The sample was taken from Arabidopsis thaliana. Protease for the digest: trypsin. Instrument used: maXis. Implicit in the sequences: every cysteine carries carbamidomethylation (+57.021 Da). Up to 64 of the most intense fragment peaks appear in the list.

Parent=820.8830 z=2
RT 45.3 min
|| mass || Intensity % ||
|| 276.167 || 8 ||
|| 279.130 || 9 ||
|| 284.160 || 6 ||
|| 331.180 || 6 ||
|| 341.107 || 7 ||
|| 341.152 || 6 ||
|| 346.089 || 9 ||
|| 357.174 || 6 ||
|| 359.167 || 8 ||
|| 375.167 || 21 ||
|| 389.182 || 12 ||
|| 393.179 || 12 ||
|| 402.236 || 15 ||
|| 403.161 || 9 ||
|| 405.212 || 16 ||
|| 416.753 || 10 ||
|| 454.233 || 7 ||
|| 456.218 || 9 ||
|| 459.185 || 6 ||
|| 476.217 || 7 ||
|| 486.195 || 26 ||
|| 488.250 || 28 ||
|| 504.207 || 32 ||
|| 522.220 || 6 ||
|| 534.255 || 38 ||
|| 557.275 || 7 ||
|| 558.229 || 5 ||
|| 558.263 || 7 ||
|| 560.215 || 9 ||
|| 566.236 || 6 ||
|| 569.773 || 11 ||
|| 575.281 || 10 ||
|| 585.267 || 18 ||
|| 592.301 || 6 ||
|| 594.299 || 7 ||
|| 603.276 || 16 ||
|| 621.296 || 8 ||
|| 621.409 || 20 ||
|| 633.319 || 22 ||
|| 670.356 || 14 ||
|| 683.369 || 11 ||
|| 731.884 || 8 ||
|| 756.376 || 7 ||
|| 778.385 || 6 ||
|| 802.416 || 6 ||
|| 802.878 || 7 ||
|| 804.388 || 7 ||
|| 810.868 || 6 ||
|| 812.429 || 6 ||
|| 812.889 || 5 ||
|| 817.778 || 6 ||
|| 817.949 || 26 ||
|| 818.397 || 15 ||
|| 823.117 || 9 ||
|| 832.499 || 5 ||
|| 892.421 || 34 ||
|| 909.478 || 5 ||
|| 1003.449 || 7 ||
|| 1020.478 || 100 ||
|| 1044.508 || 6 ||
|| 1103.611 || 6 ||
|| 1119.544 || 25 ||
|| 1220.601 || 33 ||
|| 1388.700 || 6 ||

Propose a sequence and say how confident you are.
ESGFTVQCVVEETR, almost certain, 99%

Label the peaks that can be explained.
y2 at 276.17, internal SGFT at 393.18, b4-H2O at 403.16, y3 at 405.21, b5-H2O at 504.21, b5 at 522.22, y4 at 534.26, b6-H2O at 603.28, b6 at 621.30, y5 at 633.32, y13(2+) at 756.38, y7 at 892.42, y8-NH3 at 1003.45, y8 at 1020.48, y9 at 1119.54, y10 at 1220.60

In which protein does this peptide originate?
Aspartate--tRNA ligase 1, cytoplasmic (At4g26870, Q8H104), residues 110 to 123 (other genes whose proteins hold it: 3).

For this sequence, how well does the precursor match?
The theoretical value, m/z 820.8829, yields a relative error of +0.2 ppm.